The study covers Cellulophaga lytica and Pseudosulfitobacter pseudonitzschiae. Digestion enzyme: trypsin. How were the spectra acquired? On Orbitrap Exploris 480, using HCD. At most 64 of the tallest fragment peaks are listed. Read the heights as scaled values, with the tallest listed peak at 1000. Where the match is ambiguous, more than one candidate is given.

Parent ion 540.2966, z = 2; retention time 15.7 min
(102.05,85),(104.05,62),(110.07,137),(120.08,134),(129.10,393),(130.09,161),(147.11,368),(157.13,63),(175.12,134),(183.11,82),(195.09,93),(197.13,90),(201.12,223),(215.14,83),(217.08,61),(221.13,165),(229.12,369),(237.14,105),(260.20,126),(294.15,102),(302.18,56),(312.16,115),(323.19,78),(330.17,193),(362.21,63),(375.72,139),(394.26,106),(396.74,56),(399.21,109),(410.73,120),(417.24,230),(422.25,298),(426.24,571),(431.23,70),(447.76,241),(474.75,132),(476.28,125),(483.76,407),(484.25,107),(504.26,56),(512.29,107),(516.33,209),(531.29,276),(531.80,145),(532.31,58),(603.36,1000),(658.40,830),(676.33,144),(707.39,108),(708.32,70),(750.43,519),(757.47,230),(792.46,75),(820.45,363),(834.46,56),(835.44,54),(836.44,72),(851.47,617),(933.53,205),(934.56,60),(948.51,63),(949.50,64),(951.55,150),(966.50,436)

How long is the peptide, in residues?
The peptide is 9 residues long.

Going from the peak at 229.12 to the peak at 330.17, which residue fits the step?
The spacing comes out at 101.05. That corresponds to threonine (T), residue mass 101.05.

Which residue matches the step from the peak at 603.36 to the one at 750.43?
The step is 147.07; phenylalanine (F) has residue mass 147.07 and matches it.

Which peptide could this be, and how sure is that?
LDTFSVNKR
Estimated probability: 99%

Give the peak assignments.
603.36 (y5), 851.47 (y7), 426.24 (y7²⁺), 750.43 (y6), 966.50 (y8), 483.76 (y8²⁺), 229.12 (b2), 531.29 (precursor-H2O²⁺), 201.12 (a2), 516.33 (y4), 330.17 (b3), 375.72 (y6²⁺), 175.12 (y1), 120.08 (imm. F), 474.75 (y8-H2O²⁺), 312.16 (b3-H2O), 217.08 (internal DT), 302.18 (y5²⁺)

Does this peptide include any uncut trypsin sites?
1; cleavage was missed after K8.

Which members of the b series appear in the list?
b2 and b3.

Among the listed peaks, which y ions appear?
y1, y4, y5, y6, y7 and y8.